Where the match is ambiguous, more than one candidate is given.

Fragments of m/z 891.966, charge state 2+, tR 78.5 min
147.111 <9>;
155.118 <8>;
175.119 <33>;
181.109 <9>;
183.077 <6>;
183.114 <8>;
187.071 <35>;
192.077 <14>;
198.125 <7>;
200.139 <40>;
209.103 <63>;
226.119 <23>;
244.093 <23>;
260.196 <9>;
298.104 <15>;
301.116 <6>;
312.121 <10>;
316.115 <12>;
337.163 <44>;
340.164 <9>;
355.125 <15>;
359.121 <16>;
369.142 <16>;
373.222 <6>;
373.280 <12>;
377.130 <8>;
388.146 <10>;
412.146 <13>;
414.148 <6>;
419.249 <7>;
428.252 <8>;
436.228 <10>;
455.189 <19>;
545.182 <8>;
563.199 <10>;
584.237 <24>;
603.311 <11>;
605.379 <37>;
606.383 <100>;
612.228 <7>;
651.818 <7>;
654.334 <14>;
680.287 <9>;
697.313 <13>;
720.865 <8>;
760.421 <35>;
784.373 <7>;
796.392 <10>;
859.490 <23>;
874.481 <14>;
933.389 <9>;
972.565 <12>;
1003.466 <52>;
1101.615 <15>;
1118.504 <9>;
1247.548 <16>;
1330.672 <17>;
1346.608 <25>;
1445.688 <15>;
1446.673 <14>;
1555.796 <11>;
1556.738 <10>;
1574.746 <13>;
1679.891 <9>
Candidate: NIPQNDEIVSNADLLK
Conf.: 99%
Chemical formula: C76H127N21O28; Monoisotopic mass: 1781.9159 Da; Share of listed intensity explained: 18%; Bond coverage: 9 of 15; Protein match: Uncharacterized protein (g.31471, A0A1B6F3T3); Residues: 373-388; Precursor neutral mass: 1781.917 Da; Order not fixed by the main ion series: N1-I2, P3-Q4, N5-D6, S10-D13
Fragment ions: {"147.111": "y1", "200.139": "a2", "260.196": "y2", "373.280": "y3", "436.228": "b4-NH3", "720.865": "y13-H2O++", "760.421": "y7", "859.490": "y8", "972.565": "y9", "1101.615": "y10", "1330.672": "y12", "1555.796": "y14"}

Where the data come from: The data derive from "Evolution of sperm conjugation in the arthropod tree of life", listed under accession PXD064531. Conditions of this sample: organism: Cuerna striata; material: spermatostyles (pooled from several males); extract: SDS-PAGE gel slice, in-gel tryptic digest; fraction: gel slice 3. The enzyme used for digestion was trypsin. Spectra from Orbitrap Fusion Lumos.